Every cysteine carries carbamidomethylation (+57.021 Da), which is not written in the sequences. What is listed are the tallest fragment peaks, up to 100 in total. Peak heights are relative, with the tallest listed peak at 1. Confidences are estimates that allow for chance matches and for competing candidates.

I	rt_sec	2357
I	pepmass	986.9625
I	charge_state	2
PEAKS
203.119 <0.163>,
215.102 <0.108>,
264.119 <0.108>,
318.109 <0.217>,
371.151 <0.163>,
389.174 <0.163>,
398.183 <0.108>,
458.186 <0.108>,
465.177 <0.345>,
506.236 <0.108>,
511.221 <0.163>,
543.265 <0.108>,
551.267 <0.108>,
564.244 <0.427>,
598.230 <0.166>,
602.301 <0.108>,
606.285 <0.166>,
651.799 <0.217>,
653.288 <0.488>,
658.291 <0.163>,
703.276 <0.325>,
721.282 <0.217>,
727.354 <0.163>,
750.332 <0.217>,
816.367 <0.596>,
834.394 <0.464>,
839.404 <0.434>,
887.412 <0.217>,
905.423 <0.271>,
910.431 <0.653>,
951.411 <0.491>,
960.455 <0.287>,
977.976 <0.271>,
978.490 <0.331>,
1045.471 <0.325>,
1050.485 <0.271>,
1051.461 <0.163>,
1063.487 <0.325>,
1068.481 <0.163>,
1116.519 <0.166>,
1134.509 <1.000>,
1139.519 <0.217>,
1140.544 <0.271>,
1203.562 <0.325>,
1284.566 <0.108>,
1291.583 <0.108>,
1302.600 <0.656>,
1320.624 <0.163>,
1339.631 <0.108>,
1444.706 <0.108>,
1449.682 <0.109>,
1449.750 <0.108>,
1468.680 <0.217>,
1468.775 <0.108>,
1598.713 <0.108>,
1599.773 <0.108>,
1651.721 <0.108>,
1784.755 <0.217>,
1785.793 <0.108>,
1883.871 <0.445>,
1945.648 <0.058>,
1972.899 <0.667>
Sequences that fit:
1. SATESSASIASAASVFMADVA, secure, 99%
Modifications: none
Chemical formula: C82H133N21O33S
Precursor error: +0.5 ppm
Matched intensity: 63%
Cleavages seen: 10 of 20
Neutral mass: 1971.910 Da
Peak annotations: 215.10 -> internal DV; 318.11 -> internal MAD; 371.15 -> b4-H2O; 389.17 -> b4; 458.19 -> b5-H2O; 465.18 -> internal FMAD; 506.24 -> y5; 653.29 -> y6; 703.28 -> b8-H2O; 816.37 -> b9-H2O; 834.39 -> b9; 839.40 -> y8; 887.41 -> b10-H2O; 905.42 -> b10; 910.43 -> y9; 977.98 -> prec-H2O^2; 1045.47 -> b12-H2O; 1050.49 -> y11-H2O; 1063.49 -> b12; 1116.52 -> b13-H2O; 1134.51 -> b13; 1139.52 -> y12; 1203.56 -> b14-H2O; 1302.60 -> b15-H2O; 1320.62 -> b15; 1339.63 -> y14; 1449.68 -> b16-H2O; 1598.71 -> b17; 1883.87 -> b20; 1972.90 -> prec

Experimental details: Digestion: trypsin. MS used: TripleTOF 5600.